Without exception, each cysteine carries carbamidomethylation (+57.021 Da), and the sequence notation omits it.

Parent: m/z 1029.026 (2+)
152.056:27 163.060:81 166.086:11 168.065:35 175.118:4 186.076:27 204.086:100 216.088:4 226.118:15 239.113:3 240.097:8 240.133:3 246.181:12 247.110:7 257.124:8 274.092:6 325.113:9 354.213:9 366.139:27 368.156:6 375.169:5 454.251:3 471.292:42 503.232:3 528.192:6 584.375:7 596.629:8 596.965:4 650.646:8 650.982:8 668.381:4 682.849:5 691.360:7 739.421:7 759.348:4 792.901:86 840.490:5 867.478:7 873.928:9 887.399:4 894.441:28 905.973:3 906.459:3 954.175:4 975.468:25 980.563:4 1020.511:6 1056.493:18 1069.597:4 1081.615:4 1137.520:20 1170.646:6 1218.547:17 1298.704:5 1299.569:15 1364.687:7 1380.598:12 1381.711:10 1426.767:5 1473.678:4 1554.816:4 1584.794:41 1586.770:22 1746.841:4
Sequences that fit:
  VM[Oxidation]QQQQQTTQQQLPQKV (prob. 99%)
Calculated mass: 2056.0371 Da; Bonds covered: 11 of 16; Measured neutral mass: 2056.037 Da; Specificity: one end was not made by the enzyme; Order not shown by the fragments: V1-M2, T9-Q10, P14-Q15, K16-V17
Fragment ions: 246.181 -> y2 | 247.110 -> b2 | 375.169 -> b3 | 471.292 -> y4 | 503.232 -> b4 | 584.375 -> y5 | 759.348 -> b6 | 840.490 -> y7 | 887.399 -> b7 | 905.973 -> y15^2 | 1020.511 -> parent-17^2 | 1069.597 -> y9 | 1170.646 -> y10 | 1298.704 -> y11 | 1426.767 -> y12 | 1473.678 -> b12 | 1554.816 -> y13 | 1586.770 -> b13

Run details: Digestion of the proteins employed trypsin. MS/MS fragmentation: HCD.